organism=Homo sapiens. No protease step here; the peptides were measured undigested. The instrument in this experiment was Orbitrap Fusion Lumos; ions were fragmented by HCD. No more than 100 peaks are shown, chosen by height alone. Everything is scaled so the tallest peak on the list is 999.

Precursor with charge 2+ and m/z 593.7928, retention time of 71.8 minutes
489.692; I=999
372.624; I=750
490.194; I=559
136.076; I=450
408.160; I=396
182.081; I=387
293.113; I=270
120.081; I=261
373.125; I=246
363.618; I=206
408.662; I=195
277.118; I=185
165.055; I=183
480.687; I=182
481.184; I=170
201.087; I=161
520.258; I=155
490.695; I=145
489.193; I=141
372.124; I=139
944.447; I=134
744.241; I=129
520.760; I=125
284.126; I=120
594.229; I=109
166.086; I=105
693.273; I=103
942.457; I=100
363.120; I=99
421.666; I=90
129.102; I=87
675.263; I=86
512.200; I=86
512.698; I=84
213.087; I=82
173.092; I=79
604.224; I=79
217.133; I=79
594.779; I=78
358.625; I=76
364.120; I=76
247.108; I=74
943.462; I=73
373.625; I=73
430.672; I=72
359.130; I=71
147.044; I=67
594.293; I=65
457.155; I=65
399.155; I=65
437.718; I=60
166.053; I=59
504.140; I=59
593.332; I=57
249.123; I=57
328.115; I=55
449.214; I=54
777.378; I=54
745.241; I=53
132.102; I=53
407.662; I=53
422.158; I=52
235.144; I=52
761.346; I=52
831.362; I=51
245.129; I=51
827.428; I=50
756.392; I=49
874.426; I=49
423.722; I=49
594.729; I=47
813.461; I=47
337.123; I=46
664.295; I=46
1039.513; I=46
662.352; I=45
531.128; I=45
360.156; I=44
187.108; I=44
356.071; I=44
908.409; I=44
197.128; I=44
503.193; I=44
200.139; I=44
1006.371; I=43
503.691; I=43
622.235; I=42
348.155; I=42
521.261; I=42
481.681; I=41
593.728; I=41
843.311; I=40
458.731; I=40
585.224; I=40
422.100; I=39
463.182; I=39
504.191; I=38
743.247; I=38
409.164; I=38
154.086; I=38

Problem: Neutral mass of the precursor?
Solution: M = (m/z − 1.00728) × 2 = 1185.571 Da.

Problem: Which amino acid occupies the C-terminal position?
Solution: Phenylalanine [F].

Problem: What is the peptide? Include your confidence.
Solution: FPDAYGKELF
Posterior probability: 99%

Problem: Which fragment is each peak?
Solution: 120.081 imm. F, 136.076 imm. Y, 166.086 y1, 217.133 a2, 245.129 b2, 360.156 b3, 520.258 y9²⁺, 520.760 y9²⁺+i, 521.261 y9²⁺+2i, 756.392 y6, 827.428 y7, 908.409 b8, 942.457 y8, 943.462 y8+i, 1039.513 y9